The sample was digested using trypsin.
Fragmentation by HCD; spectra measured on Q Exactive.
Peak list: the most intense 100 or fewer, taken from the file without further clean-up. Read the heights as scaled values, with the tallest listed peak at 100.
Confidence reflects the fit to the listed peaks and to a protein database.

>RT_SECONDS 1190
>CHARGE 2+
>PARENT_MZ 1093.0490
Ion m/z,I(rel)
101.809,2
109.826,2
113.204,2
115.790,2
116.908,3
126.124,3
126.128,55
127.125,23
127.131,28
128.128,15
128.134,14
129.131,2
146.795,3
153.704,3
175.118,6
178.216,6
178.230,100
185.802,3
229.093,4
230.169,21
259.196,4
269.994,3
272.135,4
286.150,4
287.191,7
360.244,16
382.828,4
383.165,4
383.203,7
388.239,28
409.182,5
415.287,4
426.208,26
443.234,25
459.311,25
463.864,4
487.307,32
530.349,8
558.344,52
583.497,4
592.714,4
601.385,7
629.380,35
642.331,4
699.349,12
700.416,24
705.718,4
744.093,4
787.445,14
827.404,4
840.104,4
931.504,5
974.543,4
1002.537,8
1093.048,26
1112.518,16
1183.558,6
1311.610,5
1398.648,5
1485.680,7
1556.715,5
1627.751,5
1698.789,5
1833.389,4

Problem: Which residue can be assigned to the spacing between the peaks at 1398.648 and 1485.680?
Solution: Observed 87.032, residue mass 87.032, matched to serine (S).

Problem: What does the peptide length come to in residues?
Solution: 27 residues long.

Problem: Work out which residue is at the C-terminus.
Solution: The residue is arginine (R).

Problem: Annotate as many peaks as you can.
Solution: y1+ +R at 175.118; y5+ at 443.234; y8+ +AGA at 642.331; y9+ +G at 699.349; y11+ +GA at 827.404; y16+ at 1112.518; y17+ +A at 1183.558; y19+ +GA at 1311.610; y20+ +S at 1398.648; y21+ +S at 1485.680; y22+ +A at 1556.715; y23+ +A at 1627.751; y24+ +A at 1698.789; b1+ +[TMT6plex]-G at 287.191; b2+ +T at 388.239; b3+ +V at 487.307; b4+ +A at 558.344; b5+ +A at 629.380; b6+ +A at 700.416; b7+ +S at 787.445; b9+ +SG at 931.504; b10+ +A at 1002.537; y3-NH3+ at 272.135; y5-NH3+ at 426.208; a1+ at 259.196; a2+ at 360.244; a3+ at 459.311; a4+ at 530.349; a5+ at 601.385; a10+ at 974.543; parent++ at 1093.048; internal GGGG at 229.093; intact tag at 230.169; reporter at 126.124; reporter at 126.128; reporter at 127.125; reporter at 127.131; reporter at 128.128; reporter at 128.134; reporter at 129.131

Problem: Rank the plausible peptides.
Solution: [TMT6plex]-GTVAAASSGAAGGGGGGAGAGAPGGGR
Confidence: high

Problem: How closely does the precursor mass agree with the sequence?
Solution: The calculated m/z comes out at 1093.0490, for an error of 0.0 ppm.